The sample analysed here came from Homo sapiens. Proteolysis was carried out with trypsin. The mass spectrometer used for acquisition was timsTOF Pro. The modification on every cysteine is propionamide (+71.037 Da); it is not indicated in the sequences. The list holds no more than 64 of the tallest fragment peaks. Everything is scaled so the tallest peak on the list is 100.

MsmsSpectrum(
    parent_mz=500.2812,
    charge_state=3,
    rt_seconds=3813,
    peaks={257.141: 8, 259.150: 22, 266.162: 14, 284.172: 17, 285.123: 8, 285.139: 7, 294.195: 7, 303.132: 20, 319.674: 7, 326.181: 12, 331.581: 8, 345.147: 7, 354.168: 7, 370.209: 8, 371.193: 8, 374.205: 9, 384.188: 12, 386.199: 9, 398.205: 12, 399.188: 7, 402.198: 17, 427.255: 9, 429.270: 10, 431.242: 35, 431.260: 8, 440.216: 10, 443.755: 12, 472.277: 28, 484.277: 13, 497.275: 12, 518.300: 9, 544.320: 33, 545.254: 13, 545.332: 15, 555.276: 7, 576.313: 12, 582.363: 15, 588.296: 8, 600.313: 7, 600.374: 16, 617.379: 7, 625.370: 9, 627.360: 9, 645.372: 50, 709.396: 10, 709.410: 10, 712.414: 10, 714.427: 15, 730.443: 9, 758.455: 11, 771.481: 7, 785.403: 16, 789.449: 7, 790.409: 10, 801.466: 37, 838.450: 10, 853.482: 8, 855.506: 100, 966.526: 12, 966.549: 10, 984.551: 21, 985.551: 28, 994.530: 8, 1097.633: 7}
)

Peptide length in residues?
Number of residues: 13.

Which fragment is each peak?
- 266.16: y(2)-H2O+
- 284.17: y(2)+
- 303.13: internal SNT
- 374.21: a(4)+
- 384.19: b(4)-H2O+
- 402.20: b(4)+
- 431.24: y(3)+
- 497.28: b(5)-H2O+
- 544.32: y(4)+
- 627.36: y(5)-H2O+
- 645.37: y(5)+
- 758.46: y(6)+
- 855.51: y(7)+
- 966.55: y(8)-H2O+
- 984.55: y(8)+
- 1097.63: y(9)+

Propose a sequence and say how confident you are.
VSNTIEPLTLFHK
Match confidence: 99%
Alternative assignments: nothing close

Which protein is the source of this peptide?
Microtubule-associated protein 1A (MAP1A, P78559), residues 180 to 192.

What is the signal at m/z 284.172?
m/z 284.172 represents y(2)+, namely the last 2 residues (HK), charge 1+.